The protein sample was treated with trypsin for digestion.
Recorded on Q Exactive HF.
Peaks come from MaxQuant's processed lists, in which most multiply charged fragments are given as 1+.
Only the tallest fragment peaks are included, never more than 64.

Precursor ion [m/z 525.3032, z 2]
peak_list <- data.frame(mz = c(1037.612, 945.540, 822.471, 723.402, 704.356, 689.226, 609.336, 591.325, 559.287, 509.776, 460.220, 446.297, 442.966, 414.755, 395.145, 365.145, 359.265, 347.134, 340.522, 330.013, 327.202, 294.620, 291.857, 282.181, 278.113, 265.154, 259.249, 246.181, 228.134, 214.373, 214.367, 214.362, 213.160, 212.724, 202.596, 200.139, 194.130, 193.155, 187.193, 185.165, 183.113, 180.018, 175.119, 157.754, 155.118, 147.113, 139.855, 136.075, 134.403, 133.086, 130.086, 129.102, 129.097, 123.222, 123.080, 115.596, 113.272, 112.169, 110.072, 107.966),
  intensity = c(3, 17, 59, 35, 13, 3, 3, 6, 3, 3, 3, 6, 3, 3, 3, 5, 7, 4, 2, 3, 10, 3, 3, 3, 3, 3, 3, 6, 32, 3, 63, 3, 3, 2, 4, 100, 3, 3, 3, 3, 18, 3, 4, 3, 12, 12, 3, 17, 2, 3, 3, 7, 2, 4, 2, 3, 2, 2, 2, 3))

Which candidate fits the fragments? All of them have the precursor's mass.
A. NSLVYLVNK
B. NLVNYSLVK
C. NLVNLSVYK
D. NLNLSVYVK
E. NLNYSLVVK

Pick B, NLVNYSLVK.

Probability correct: 0.99
Identified fragments:
y(1)-H2O: 129.102
y(1)-NH3: 130.086
imm(Y): 136.075
y(1): 147.113
internal-LV-CO: 185.165
a(2): 200.139
internal-LV: 213.160
b(2): 228.134
y(2): 246.181
internal-NY: 278.113
b(3): 327.202
internal-NYS-H2O: 347.134
y(3): 359.265
internal-NYS: 365.145
y(4): 446.297
y(6): 723.402
y(7): 822.471